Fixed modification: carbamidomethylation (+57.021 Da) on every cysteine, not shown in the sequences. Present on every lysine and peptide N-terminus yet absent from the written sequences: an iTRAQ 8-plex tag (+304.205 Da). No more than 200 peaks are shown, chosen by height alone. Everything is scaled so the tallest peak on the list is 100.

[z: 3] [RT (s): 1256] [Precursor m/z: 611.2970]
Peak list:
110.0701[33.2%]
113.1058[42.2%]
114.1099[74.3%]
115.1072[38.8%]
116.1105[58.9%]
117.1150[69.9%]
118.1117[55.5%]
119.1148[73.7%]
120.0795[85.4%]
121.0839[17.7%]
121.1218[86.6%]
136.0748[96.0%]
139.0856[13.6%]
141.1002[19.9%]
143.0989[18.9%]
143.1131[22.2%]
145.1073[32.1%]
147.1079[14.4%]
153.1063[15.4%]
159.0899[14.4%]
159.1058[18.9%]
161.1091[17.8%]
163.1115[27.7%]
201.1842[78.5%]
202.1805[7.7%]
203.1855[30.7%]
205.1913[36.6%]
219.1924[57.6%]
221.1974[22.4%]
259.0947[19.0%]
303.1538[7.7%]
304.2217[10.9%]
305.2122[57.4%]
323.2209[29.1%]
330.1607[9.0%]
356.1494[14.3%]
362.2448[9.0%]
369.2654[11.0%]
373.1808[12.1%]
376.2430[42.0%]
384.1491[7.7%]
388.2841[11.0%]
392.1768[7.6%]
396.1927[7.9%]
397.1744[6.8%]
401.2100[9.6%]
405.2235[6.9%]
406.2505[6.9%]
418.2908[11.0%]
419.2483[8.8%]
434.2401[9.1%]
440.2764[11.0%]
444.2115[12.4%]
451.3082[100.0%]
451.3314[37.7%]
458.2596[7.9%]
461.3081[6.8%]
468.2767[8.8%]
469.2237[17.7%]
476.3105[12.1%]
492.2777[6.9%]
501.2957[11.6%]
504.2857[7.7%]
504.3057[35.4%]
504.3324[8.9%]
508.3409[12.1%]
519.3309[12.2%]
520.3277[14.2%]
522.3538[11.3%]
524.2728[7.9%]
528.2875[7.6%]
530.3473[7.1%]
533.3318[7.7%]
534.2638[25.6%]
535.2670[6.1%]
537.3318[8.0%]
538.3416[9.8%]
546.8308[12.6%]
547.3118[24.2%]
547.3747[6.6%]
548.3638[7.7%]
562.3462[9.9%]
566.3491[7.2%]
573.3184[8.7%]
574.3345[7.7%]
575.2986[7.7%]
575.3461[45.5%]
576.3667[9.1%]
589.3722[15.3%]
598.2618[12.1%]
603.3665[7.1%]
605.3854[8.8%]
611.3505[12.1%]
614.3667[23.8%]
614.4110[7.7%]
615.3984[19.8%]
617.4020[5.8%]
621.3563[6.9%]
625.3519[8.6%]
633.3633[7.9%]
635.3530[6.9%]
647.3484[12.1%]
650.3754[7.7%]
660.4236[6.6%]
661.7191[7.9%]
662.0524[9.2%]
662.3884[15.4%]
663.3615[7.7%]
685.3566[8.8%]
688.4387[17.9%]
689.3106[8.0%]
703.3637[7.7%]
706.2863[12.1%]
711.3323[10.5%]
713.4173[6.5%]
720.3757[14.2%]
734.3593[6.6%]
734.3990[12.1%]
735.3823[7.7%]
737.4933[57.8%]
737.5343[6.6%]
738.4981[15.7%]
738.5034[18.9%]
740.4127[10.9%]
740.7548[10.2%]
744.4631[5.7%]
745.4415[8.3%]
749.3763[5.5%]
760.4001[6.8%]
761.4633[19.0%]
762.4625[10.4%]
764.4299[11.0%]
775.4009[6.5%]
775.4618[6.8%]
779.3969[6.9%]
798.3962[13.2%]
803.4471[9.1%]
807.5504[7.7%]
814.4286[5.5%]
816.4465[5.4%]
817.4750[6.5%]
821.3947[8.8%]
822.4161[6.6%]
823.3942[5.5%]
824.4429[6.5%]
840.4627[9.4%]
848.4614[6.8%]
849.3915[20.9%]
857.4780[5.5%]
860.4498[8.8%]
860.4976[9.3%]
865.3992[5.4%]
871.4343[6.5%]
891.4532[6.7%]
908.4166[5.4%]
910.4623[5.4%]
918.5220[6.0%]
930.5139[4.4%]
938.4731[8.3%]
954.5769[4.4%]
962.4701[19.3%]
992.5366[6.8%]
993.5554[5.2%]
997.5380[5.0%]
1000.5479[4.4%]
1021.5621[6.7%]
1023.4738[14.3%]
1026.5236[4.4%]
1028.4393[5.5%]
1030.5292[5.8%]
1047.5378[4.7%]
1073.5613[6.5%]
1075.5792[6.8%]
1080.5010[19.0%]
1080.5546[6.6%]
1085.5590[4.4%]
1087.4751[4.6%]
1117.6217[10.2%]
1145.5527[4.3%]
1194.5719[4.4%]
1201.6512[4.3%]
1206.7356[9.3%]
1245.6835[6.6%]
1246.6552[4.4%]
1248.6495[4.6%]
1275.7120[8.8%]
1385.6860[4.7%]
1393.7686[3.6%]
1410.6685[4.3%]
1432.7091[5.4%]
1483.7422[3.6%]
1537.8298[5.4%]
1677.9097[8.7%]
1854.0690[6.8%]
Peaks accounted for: {"113.1058": "reporter ion", "114.1099": "reporter ion", "115.1072": "reporter ion", "116.1105": "reporter ion", "117.1150": "reporter ion", "118.1117": "reporter ion", "119.1148": "reporter ion", "121.1218": "reporter ion", "305.2122": "tag ion", "376.2430": "b(1)+", "405.2235": "y(3)-CH4SO+", "469.2237": "y(3)+", "476.3105": "a(2)+", "504.3057": "b(2)+", "534.2638": "y(4)-CH4SO+", "535.2670": "y(4)-CH4SO+ M+1", "575.3461": "b(3)+", "598.2618": "y(4)+", "647.3484": "y(5)-CH4SO+", "660.4236": "a(4)+", "688.4387": "b(4)+", "711.3323": "y(5)+", "745.4415": "b(5)+", "798.3962": "y(6)+", "860.4976": "b(6)+", "930.5139": "b(7)-NH3+", "1023.4738": "y(9)-CH4SO+", "1080.5010": "y(10)-CH4SO+", "1087.4751": "y(9)+"}
Assignment: AQALGDSSSLEFM(ox)R
Confidence: 90%
Lower-ranked matches: none
PTMs: oxidation on M13
Monoisotopic mass: 1830.9089 Da
Intensity explained: 29%
Bonds covered: 10 of 13
Measured neutral mass: 1830.869 Da
Order not shown by the fragments: F12-R14

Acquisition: Sample from Arachis hypogaea. Experimental condition: run type: fraction series; material: shell; extract: high-pH reversed-phase peptide fraction; itraq channels: mixed treatment conditions. Digest: trypsin. Measured on TripleTOF 5600.